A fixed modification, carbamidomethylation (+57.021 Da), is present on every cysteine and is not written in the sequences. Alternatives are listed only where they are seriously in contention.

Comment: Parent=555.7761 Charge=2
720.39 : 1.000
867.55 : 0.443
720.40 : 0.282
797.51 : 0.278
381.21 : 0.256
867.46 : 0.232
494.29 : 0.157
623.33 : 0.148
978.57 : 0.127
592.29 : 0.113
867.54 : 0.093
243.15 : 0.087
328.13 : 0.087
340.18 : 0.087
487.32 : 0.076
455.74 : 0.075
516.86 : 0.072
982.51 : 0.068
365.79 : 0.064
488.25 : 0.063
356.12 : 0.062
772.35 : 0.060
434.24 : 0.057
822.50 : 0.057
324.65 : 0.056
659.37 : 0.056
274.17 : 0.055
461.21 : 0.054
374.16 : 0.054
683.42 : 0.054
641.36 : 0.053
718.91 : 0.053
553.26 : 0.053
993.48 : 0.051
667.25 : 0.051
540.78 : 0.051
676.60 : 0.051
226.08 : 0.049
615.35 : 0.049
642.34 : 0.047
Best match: ENFPEIFSK, high
Formula: C52H75N11O16; Backbone bonds with an ion: 5 of 8; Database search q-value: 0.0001; Neutral mass: 1109.538 Da; Order not fixed by the main ion series: E1-N2, F7-K9
Ion assignments: 720.39 [y6], 381.21 [y3], 867.46 [y7], 494.29 [y4], 623.33 [y5], 340.18 [int(PEI)], 434.24 [y7++], 226.08 [b2-H2O]

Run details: Sample origin: Bos taurus. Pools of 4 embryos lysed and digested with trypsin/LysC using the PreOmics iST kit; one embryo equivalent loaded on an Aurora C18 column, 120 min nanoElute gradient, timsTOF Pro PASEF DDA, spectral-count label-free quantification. Conditions of this sample: material: pool of 4 embryos; time: 8-12 cell stage. enzyme=trypsin. Spectra were acquired on timsTOF.